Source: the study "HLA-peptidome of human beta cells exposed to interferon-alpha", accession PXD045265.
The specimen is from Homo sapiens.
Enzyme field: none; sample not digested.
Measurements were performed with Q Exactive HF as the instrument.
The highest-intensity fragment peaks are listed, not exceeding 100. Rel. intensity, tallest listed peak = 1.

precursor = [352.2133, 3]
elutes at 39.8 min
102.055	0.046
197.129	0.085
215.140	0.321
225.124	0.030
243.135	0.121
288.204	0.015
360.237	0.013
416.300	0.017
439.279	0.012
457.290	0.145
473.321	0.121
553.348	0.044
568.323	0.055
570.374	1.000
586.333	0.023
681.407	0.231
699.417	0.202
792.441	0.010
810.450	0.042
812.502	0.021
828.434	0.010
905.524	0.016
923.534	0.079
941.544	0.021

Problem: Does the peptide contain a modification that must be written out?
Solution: Nope.

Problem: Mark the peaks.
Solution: y2 (288.204) | y3 (416.300) | y4 (473.321) | y5 (570.374) | y6 (699.417) | y7 (812.502) | y8 (941.544) | b2 (243.135) | b8 (923.534) | y5-NH3 (553.348) | y6-H2O (681.407) | b2-H2O (225.124) | b8-H2O (905.524) | a2 (215.140) | internal PGKR (439.279) | imm. E (102.055)

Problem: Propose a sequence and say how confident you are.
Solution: LEIEPGKRI
Confidence: 0.99
Lower-ranked matches: none close